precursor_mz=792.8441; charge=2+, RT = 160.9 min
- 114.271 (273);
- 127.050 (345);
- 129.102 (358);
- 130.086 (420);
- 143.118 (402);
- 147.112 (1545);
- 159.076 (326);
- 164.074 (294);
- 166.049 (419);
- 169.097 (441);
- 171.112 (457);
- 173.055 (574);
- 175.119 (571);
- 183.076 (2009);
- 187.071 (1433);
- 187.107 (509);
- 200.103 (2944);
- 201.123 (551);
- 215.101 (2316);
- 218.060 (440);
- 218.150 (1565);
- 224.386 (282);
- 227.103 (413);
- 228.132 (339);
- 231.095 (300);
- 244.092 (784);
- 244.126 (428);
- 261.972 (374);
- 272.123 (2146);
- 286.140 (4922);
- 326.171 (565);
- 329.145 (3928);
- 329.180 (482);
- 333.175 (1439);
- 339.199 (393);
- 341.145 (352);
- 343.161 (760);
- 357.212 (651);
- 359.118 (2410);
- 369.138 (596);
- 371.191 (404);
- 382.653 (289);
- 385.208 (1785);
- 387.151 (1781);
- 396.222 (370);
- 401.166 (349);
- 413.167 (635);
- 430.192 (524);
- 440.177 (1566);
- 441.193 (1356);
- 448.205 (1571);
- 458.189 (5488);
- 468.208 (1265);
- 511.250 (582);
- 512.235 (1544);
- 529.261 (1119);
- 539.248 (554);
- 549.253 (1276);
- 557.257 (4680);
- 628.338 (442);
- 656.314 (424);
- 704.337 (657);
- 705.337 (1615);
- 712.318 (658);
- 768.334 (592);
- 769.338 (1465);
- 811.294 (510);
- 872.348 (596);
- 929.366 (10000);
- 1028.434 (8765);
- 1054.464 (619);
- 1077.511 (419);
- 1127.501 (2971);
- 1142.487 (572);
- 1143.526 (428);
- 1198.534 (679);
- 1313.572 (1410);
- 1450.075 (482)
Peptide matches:
1. GDVDAVVGC[Carbamidomethyl]YTDDAK	almost certain, 99%
Elemental formula: C65H101N17O27S; Calculated monoisotopic mass: 1583.6774 Da; Bond coverage: 13 of 14; From protein: DUF4440 domain-containing protein (TRIADDRAFT_63889, B3RW04); Residues: 22-36; Order not fixed by the main ion series: G1-D2
Interpreted peaks:
929.366 → y8
1028.434 → y9
458.189 → b5
286.140 → int(VDA)
557.257 → b6
1127.501 → y10
215.101 → int(DV)
272.123 → b3
385.208 → int(VDAV)
387.151 → b4
448.205 → y4
440.177 → b5-H2O
218.150 → y2
147.112 → y1
333.175 → y3
187.071 → int(DA)
1313.572 → y12
549.253 → y5
529.261 → a6
1198.534 → y11
712.318 → y6
369.138 → b4-H2O
872.348 → y7
173.055 → b2
539.248 → b6-H2O
201.123 → y2-NH3
430.192 → y4-H2O
187.107 → int(DV-CO)
171.112 → int(AV)
218.060 → int(GC[Carbamidomethyl])
244.126 → a3
656.314 → b7
130.086 → y1-NH3
143.118 → int(AV-CO)
129.102 → y1-H2O
401.166 → int(DVDA)
159.076 → int(DA-CO)

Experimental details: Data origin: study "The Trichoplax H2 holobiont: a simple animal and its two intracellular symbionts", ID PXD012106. The analysed material came from Trichoplax sp. H2. Sample conditions: material: whole animals. The digest was prepared with trypsin. Fragmentation by HCD; spectra measured on Q Exactive.